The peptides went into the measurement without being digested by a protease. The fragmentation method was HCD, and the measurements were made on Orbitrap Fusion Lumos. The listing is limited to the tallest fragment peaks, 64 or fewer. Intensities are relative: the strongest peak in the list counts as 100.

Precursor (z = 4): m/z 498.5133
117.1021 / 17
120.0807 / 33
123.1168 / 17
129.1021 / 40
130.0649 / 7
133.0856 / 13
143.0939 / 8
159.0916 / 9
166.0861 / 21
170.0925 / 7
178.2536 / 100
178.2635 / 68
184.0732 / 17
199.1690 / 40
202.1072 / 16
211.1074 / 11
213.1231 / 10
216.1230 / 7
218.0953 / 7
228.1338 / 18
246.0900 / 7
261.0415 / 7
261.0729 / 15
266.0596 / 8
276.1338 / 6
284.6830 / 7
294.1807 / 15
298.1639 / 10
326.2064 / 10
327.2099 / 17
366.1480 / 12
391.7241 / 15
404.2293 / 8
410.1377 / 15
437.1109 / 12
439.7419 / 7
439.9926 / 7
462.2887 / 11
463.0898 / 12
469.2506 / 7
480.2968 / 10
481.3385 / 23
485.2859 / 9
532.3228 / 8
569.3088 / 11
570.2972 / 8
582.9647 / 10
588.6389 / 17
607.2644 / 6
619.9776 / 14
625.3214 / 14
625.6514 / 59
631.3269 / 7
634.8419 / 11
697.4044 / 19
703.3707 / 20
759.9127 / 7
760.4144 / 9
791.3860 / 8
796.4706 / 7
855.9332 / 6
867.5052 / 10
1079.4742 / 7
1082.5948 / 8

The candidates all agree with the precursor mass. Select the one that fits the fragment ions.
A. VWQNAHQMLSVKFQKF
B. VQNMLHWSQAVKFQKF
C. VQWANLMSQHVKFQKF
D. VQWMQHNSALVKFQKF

Candidate B, VQNMLHWSQAVKFQKF.

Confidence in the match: 99%
Assignments:
- 120.0807: immonium F
- 166.0861: y1
- 703.3707: y11^2
- 697.4044: y5
- 228.1338: b2
- 588.6389: y14^3
- 294.1807: y2
- 569.3088: y4
- 634.8419: y10^2
- 211.1074: b2-NH3
- 867.5052: y7
- 159.0916: immonium W
- 760.4144: y12^2 iso1
- 404.2293: y3-H2O
- 1082.5948: y9
- 532.3228: internal KFQK
- 631.3269: y15^3
- 469.2506: y11^3
- 796.4706: y6
- 759.9127: y12^2